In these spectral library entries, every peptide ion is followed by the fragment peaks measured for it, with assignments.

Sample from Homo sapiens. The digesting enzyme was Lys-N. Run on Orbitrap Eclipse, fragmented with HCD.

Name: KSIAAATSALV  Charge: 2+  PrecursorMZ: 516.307
120.081 20
129.102 48
130.050 9
136.075 13
147.077 14
153.065 6
157.134 6
173.128 5 internal SI-28
186.088 8
189.086 6 internal TS
201.123 8 internal SI
202.085 4
217.081 13
229.029 36
231.170 28 y2
258.109 8
261.971 10
272.161 5 internal SIA
315.939 5
334.691 5
347.696 42
356.703 15 b8-18^2
392.221 5 b9-18^2
400.255 5 b4
420.704 5
427.721 4
438.035 5
471.293 11 b5
478.325 6
529.303 5
542.327 19 b6
566.290 5
567.633 5
569.293 5
613.362 6
625.364 7 b7-18
638.331 6
642.380 7
643.376 17 b7
694.397 13
695.391 6
703.401 7 y8
709.880 7
712.393 48 b8-18
712.534 6
730.404 33 b8
755.448 11
765.411 8
773.439 7
776.408 6
783.430 50 b9-18
801.445 100 b9
816.480 8 y9
863.455 5
914.526 17 b10
1046.051 6
How sure: 0.99